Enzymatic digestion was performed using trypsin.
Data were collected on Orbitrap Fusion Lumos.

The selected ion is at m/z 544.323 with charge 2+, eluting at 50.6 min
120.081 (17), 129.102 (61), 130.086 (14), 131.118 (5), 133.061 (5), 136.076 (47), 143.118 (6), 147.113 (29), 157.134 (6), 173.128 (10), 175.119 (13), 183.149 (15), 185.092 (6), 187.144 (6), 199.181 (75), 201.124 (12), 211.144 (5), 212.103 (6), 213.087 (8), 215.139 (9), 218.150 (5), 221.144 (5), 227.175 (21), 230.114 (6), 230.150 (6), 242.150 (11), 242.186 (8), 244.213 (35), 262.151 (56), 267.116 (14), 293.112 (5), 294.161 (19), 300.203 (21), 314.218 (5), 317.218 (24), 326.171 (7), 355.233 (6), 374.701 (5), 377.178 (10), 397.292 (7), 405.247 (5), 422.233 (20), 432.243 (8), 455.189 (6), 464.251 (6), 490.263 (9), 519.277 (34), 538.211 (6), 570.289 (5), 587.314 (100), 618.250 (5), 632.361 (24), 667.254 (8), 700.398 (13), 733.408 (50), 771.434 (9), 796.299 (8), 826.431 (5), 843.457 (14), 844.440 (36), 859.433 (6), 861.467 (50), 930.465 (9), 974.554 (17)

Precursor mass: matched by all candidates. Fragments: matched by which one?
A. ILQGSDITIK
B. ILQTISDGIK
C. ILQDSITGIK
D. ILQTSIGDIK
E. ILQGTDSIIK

It's B: ILQTISDGIK. Matched ions (b and y): 6 for A, 10 for B, 8 for C, 8 for D and 6 for E.

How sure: very high
What each peak is: 147.113: y1, 317.218: y3, 432.243: y4, 519.277: y5, 632.361: y6, 733.408: y7, 861.467: y8, 974.554: y9, 227.175: b2, 355.233: b3, 129.102: y1-H2O, 130.086: y1-NH3, 843.457: y8-H2O, 844.440: y8-NH3, 422.233: y8-H2O++, 199.181: a2
Probably co-isolated: LKYPDNQALPIDSR/3 at m/z 543.96, with 175.119: y1, 242.186: b2, 262.151: y2, 377.178: y3, 405.247: b3, 490.263: y4, 587.314: y5, 700.398: y6, 771.434: y7, 859.433: b7, 930.465: b8